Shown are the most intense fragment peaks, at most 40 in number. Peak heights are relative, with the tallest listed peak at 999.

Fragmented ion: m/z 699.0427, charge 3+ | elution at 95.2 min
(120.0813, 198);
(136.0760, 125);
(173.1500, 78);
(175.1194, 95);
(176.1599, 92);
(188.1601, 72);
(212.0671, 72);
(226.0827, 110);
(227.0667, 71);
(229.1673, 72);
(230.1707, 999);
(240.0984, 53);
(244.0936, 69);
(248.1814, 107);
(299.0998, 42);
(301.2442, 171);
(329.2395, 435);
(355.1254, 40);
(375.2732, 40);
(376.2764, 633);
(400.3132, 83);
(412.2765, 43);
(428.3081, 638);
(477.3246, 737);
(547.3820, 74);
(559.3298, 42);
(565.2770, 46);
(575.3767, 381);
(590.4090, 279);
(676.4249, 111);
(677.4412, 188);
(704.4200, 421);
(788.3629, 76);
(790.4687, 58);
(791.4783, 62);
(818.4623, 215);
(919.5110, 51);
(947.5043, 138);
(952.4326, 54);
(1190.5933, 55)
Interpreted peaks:
  230.1707 whole tag
  477.3246 y(2)
  428.3081 b(2)
  376.2764 y(1)
  329.2395 b(1)
  704.4200 b(4)
  575.3767 b(3)
  590.4090 y(3)
  818.4623 b(5)
  120.0813 immonium F
  677.4412 y(4)
  301.2442 a(1)
  947.5043 b(6)
  676.4249 a(4)
  226.0827 internal EN-H2O
  400.3132 a(2)
  547.3820 a(3)
  244.0936 internal EN
  791.4783 y(5)
  790.4687 a(5)
  1190.5933 b(8)
  919.5110 a(6)
Matches:
* [TMT6plex]-VVFENEQDNNSLTK[TMT6plex] - 0.99
Elemental formula: C85[13C]8H149N21[15N]2O31; Theoretical neutral mass: 2094.0999 Da; Share of listed intensity explained: 83%; Cleavages seen: 12 of 13; From protein: Bridge-like lipid transfer protein family member 1 (Bltp1, A2AAE1); Position in protein: 2745-2758; Protein's organism: Mus musculus; Neutral mass: 2094.106 Da

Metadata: Source organism: Mus musculus. Recorded for this sample: material: cultured cortical neurons; time: 14-15 days in vitro; medium: Basal Medium Eagle with B-27, FBS, glucose, L-glutamine; extract: phosphopeptide enrichment; mixed conditions: control vector (channels 126-128C) and Slk knockdown shRNA (channels 129N-131). The enzyme used for digestion was trypsin. Instrument and fragmentation method: Q Exactive, HCD.